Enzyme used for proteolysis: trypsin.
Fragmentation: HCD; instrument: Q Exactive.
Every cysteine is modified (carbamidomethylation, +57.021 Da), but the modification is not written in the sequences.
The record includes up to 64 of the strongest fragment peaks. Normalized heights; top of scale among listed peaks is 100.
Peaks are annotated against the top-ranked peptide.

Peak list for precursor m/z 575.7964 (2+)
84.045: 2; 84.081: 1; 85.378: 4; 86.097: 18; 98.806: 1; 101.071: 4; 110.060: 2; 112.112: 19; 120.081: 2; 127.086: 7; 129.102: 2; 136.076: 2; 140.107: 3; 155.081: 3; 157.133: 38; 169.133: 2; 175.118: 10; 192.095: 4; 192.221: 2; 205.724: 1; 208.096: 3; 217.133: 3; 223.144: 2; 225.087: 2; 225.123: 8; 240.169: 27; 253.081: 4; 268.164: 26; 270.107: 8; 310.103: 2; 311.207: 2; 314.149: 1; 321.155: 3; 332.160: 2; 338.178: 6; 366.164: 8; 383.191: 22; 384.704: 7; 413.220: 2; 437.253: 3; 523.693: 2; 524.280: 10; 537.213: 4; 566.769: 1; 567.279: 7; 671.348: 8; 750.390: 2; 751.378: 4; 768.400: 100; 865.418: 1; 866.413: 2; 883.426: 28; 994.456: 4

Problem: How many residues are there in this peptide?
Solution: It has 9 residues.

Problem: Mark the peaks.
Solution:
  84.045 imm(Q-NH3)
  86.097 imm(L/I)
  101.071 imm(Q)
  112.112 a1
  120.081 imm(F)
  136.076 imm(Y)
  140.107 b1
  175.118 y1
  240.169 a2
  268.164 b2
  314.149 internal PFS-H2O
  321.155 y2-NH3
  332.160 internal PFS
  338.178 y2
  366.164 b3-NH3
  383.191 b3
  384.704 y6(2+)
  437.253 y3
  524.280 y4
  567.279 precursor-NH3(2+)
  671.348 y5
  750.390 y6-H2O
  751.378 y6-NH3
  768.400 y6
  865.418 y7-H2O
  883.426 y7
  994.456 y8-NH3

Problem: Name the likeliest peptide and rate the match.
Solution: (+26.02)-LQDPFSVYR
ID confidence: 0.85

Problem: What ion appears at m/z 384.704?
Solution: m/z 384.704 = y6(2+); the last 6 residues (PFSVYR), charge 2+.

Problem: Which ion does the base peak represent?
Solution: Identity of m/z 768.400: y6 - the last 6 residues (PFSVYR), charge 1+.

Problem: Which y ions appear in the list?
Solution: y1, y2, y3, y4, y5, y6 and y7.

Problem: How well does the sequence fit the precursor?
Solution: By calculation the m/z is 575.7982, which means an error of -3.1 ppm.